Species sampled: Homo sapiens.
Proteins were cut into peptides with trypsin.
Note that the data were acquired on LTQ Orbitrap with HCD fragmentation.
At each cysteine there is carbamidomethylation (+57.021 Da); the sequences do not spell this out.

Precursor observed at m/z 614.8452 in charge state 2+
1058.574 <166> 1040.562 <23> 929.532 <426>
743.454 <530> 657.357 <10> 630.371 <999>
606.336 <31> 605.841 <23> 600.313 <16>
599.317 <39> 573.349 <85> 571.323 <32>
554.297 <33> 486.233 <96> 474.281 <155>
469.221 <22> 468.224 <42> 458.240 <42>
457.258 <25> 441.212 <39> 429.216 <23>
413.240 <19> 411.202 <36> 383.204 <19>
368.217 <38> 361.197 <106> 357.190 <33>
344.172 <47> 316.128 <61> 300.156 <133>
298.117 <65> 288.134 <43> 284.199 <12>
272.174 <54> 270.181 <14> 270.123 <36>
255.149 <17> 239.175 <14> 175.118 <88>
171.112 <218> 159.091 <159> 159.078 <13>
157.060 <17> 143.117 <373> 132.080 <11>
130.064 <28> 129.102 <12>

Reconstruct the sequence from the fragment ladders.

The neutral mass is 1227.676 Da for the 2+ precursor at m/z 614.8452.

y series, C-terminal residue first, counted from water plus a proton (19.018):
y1 175.118: +156.100 = R
y2 361.197: +186.079 = W
y3 474.281: +113.084 = L/I
y4 573.349: +99.068 = V
y6 743.454: +170.105 = a gap (could be A + V, or G + L/I, in either order)
y7 929.532: +186.078 = W
y8 1058.574: +129.042 = E
MH+ minus the last y ion: 170.11 = a gap (could be A + V, or G + L/I, in either order)

The b ions, taken from the N-terminus, build up from a proton (1.007):
b2 171.112: +170.105 = a gap (could be A + V, or G + L/I, in either order)
b3 300.156: +129.044 = E
b4 486.233: +186.077 = W

Putting the steps together: (170.105 Da)EW(170.105 Da)VLWR. This is not a full sequence. L = Leu or Ile.

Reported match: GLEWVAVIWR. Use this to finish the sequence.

- GL: calculated 170.106, observed 170.105
- VA: calculated 170.106, observed 170.105
The peptide's calculated mass is 1227.676 Da.

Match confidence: near certain
Marked peaks: 143.117 a2, 159.091 Imm-W, 171.112 b2, 175.118 y1, 270.181 internal-VAV, 288.134 internal-EW-CO, 298.117 internal-EW-H2O, 300.156 b3, 316.128 internal-EW, 344.172 y2-NH3, 357.190 internal-WVA, 361.197 y2, 457.258 y3-NH3, 458.240 a4, 468.224 b4-H2O, 474.281 y3, 486.233 b4, 573.349 y4, 605.841 precursor-H2O++, 606.336 precursor-NH3++, 743.454 y6, 929.532 y7, 1040.562 y8-H2O, 1058.574 y8